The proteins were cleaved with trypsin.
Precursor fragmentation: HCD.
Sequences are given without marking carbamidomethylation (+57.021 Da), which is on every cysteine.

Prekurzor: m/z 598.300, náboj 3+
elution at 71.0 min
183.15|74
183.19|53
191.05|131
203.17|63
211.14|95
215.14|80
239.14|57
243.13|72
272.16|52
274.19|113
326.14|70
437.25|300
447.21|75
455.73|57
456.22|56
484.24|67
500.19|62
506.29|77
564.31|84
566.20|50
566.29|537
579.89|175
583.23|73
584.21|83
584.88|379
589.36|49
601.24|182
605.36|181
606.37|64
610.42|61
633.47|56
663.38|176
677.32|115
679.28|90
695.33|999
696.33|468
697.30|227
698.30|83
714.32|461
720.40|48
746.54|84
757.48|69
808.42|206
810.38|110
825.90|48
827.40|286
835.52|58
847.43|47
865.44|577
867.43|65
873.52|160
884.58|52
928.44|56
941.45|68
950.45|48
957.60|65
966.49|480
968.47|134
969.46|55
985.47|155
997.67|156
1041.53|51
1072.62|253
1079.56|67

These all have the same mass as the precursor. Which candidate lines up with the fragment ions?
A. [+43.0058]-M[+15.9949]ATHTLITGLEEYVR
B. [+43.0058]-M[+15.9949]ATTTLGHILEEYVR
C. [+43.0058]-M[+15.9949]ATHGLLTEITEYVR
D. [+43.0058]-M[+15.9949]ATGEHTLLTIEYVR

Option A. Matched fragment ions of the b and y series: 15 for A, 7 for B, 5 for C and 4 for D.

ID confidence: 99%
Annotated peaks:
191.05	b1
215.14	TL internal
243.13	LE internal
272.16	ITG internal
274.19	y2
437.25	y3
455.73	b8-H2O(2+)
484.24	b9-H2O(2+)
500.19	b4
566.29	y4
583.23	b5-H2O
601.24	b5
677.32	y5-H2O
695.33	y5
714.32	b6
808.42	y6
827.40	b7
847.43	y7-H2O
865.44	y7
928.44	b8
966.49	y8
985.47	b9
1079.56	y9